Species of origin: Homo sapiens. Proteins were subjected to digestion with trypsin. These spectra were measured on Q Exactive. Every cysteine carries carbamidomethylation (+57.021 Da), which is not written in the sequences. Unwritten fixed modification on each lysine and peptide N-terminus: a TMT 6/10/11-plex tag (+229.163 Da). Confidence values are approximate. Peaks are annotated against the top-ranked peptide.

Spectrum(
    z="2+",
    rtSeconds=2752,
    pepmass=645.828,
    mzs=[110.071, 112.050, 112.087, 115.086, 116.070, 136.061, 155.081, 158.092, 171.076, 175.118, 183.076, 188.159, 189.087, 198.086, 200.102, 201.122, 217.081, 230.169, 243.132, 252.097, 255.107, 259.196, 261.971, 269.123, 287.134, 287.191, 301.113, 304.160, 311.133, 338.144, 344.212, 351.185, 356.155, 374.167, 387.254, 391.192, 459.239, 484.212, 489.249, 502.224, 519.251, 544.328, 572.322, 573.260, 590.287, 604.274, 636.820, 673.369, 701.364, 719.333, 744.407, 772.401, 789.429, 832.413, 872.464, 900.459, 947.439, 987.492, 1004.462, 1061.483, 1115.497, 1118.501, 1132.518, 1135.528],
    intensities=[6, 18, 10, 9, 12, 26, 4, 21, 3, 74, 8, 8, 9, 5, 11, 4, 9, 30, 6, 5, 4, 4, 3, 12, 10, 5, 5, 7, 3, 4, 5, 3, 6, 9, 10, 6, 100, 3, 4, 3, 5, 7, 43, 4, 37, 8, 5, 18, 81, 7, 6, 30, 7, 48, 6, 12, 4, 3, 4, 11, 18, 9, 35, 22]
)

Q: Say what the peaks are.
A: 175.12 -> y1 +R, 304.16 -> y2 +E, 391.19 -> y3 +S, 519.25 -> y4 +Q, 590.29 -> y5 +A, 719.33 -> y6 +E, 832.41 -> y7 +I, 947.44 -> y8 +D, 1004.46 -> y9 +G, 287.19 -> b1 +G, 344.21 -> b2 +G, 459.24 -> b3 +D, 572.32 -> b4 +I, 701.36 -> b5 +E, 772.40 -> b6 +A, 900.46 -> b7 +Q, 987.49 -> b8 +S, 158.09 -> y1-NH3, 287.13 -> y2-NH3, 374.17 -> y3-NH3, 502.22 -> y4-NH3, 573.26 -> y5-NH3, 259.20 -> a1, 544.33 -> a4, 673.37 -> a5, 744.41 -> a6, 872.46 -> a7, 636.82 -> parent-H2O²⁺, 189.09 -> internal SE-CO, 200.10 -> internal AQ, 217.08 -> internal SE, 243.13 -> internal IE, 112.09 -> R-NH3 immonium, 230.17 -> tag ion

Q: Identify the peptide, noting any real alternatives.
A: GGDIEAQSER
Estimated probability: 0.99

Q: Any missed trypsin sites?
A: Zero missed sites.